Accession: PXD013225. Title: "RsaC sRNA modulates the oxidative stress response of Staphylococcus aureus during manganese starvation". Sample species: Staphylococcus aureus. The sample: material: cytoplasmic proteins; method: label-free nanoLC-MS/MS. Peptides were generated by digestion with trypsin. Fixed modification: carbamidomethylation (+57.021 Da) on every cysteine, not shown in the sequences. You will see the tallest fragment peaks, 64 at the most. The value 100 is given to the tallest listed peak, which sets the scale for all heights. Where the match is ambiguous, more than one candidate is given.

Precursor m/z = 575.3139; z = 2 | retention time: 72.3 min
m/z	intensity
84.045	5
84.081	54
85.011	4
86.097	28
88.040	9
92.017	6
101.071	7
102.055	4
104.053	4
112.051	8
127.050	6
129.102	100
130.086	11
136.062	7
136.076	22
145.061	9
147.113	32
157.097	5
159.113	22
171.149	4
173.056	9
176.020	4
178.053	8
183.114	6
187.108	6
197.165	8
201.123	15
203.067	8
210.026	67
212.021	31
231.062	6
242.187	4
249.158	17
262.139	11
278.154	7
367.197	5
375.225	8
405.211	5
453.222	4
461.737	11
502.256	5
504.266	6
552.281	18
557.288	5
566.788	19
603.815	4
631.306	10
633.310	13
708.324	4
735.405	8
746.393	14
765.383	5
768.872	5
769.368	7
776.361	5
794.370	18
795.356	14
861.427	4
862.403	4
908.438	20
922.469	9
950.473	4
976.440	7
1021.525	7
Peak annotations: 84.045 [Imm-E-H2O], 84.081 [Imm-K-NH3], 86.097 [Imm-L/I], 102.055 [Imm-E], 104.053 [Imm-M], 129.102 [y1-H2O], 130.086 [y1-NH3], 147.113 [y1], 242.187 [b2], 278.154 [y2], 502.256 [b9 2+], 708.324 [y6], 795.356 [y7], 908.438 [y8], 1021.525 [y9]
Call: KLISATEEMK (high, 99%)
Modifications: none; Elemental formula: C49H88N12O17S; Mass error: +1.9 ppm; Backbone bonds with an ion: 6 of 9; Neutral mass: 1148.613 Da
Probably mixed in: EVKYTYGYK (2+, m/z 575.79): 367.197 [y3], 631.306 [y5], 794.370 [y6], 922.469 [y7]